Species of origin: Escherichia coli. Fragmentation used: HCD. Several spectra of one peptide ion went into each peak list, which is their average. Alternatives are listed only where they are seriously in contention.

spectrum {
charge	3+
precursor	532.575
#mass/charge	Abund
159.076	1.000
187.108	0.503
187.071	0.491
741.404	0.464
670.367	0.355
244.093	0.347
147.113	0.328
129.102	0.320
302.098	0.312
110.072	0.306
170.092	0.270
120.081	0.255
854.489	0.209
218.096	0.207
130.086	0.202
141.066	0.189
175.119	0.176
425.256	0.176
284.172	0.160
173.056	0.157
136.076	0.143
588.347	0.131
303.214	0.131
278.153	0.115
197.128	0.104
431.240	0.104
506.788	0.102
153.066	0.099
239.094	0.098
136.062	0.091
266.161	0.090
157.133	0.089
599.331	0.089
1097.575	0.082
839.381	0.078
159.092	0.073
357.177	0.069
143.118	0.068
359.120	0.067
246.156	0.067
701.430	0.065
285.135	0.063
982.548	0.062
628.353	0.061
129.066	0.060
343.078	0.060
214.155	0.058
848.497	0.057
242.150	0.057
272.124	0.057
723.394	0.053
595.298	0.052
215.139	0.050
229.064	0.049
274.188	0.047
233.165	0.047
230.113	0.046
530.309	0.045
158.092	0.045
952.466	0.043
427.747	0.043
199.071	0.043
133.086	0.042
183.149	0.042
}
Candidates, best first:
1) DADVDGALAAS(ph)VFHK | near certain, 99%
Calculated monoisotopic mass: 1594.7029 Da | Matched intensity: 61% | Protein's organism: Escherichia coli | Stretches of unproven order: D1-A2, V4-A7, A9-S11
Ions assigned:
159.076: a2
187.071: b2
741.404: y7-H3PO4
670.367: y6-H3PO4
244.093: int. DGA
147.113: y1
129.102: y1-H2O
302.098: b3
110.072: H immonium
120.081: F immonium
854.489: y8-H3PO4
130.086: y1-NH3
284.172: y2
173.056: int. DG
431.240: y3
266.161: y2-H2O
599.331: y5-H3PO4
1097.575: y11-H3PO4
839.381: y7
357.177: int. DGAL
285.135: int. FH
982.548: y10-H3PO4
129.066: int. GA
242.150: int. GAL
272.124: int. VDG
530.309: y4
952.466: y8
427.747: y8-H3PO4²⁺